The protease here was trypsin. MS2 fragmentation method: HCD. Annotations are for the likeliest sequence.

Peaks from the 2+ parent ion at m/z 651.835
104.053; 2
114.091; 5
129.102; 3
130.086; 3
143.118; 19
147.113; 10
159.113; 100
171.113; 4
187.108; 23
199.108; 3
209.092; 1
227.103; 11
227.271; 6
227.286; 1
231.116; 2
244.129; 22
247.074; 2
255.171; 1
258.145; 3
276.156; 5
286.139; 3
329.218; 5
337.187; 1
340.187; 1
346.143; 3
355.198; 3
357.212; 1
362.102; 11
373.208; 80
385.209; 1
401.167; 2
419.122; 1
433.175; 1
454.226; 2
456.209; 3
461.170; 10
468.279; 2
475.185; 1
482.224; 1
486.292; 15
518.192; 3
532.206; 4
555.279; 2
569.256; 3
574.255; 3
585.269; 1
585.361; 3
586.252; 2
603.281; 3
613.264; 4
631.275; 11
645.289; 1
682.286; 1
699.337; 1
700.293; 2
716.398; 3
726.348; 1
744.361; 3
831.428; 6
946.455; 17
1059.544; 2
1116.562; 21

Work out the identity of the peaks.
y1 +K at 147.113 | y2 +E at 276.156 | y3 +P at 373.208 | y4 +I at 486.292 | y5 +V at 585.361 | y6 +M at 716.398 | y7 +D at 831.428 | y8 +D at 946.455 | y9 +I at 1059.544 | y10 +G at 1116.562 | b2 +SV at 187.108 | b3 +G at 244.129 | b4 +I at 357.212 | y1-H2O at 129.102 | y1-NH3 at 130.086 | y2-H2O at 258.145 | y3-H2O at 355.198 | y4-H2O at 468.279 | b5-H2O at 454.226 | b6-H2O at 569.256 | b7-H2O at 700.293 | a2 at 159.113 | a4 at 329.218 | internal GI-CO at 143.118 | internal GI at 171.113 | internal PE-CO at 199.108 | internal PE-H2O at 209.092 | internal PE at 227.103 | internal MV at 231.116 | internal DM at 247.074 | internal GID at 286.139 | internal IPE at 340.187 | internal DMV at 346.143 | internal DDM at 362.102 | internal VGID at 385.209 | internal GIDD at 401.167 | internal DDMV at 461.170 | internal IDDM at 475.185 | imm M at 104.053

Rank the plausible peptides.
SVGIDDMVIPEK
Chance of being right: 0.99
Not ruled out: none in contention

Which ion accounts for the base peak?
For m/z 159.113, the assignment is a2: the first 2 residues (SV), charge 1+, minus CO.

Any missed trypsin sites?
Missed sites: 0.

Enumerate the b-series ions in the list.
b2, b3 and b4.

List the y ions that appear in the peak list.
y1, y2, y3, y4, y5, y6, y7, y8, y9 and y10.